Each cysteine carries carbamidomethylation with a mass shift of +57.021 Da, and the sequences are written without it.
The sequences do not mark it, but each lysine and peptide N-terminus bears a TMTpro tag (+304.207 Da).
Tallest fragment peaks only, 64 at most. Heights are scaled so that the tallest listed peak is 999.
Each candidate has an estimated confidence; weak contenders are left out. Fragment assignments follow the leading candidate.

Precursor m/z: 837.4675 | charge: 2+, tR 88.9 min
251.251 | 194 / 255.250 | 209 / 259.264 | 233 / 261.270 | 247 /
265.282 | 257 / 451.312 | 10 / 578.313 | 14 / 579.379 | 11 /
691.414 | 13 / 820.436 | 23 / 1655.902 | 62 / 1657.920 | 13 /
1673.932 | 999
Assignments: 451.312 = y1 +K, 579.379 = y2 +Q, 578.313 = b3 +SDA, 820.436 = b5 +LE, 1673.932 = prec
Peptide matches: {"SDALEFQQK": "highly likely"}
Modifications: only the fixed ones; Elemental formula: C62[13C]14H122N14[15N]4O23; Monoisotopic mass: 1672.9281 Da; Matched intensity: 46%; Neutral mass: 1672.920 Da; Stretches of unproven order: S1-A3, L4-E5, F6-Q7

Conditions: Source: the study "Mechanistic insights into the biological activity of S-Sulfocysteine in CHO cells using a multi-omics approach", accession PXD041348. The origin of the sample is Cricetulus griseus. The sample: run type: fraction series; strain: CHO-K1 GS; material: cells; extract: tryptic peptides, high pH reversed-phase fraction; fraction: fraction 2. Proteins were digested with trypsin. Note that the instrument was timsTOF Pro.